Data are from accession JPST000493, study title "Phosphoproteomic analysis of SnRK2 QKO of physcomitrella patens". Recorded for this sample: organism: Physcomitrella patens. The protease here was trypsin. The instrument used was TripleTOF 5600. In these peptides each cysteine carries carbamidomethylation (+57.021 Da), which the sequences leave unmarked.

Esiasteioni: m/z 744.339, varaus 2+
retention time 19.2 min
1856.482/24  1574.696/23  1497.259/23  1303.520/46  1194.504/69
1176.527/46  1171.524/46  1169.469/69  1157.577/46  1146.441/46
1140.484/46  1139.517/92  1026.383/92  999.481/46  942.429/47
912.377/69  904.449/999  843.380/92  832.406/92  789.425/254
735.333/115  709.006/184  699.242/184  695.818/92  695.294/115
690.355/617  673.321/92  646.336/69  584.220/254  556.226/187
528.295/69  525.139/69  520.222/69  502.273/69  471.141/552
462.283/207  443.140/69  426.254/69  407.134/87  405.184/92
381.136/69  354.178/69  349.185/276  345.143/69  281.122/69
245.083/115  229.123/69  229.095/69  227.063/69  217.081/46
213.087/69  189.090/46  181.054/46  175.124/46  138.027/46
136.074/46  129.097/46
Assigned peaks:
| m/z | ion |
|---|---|
| 349.185 | y3 |
| 690.355 | y6 |
| 789.425 | y7 |
| 904.449 | y8 |
| 227.063 | b2 |
| 471.141 | b4 |
| 584.220 | b5 |
| 699.242 | b6 |
| 1026.383 | b9 |
| 673.321 | y6-NH3 |
| 443.140 | a4 |
| 556.226 | a5 |
| 735.333 | parent-H2O++ |
| 229.095 | int. NN |
Putative IDs:
* [-17.0265]-QDEDIDVNNISSR [90%]
PTMs: cyclisation to pyroglutamate on the N-terminus; Calculated monoisotopic mass: 1486.6536 Da; Intensity explained: 56%; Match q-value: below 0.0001; Measured neutral mass: 1486.663 Da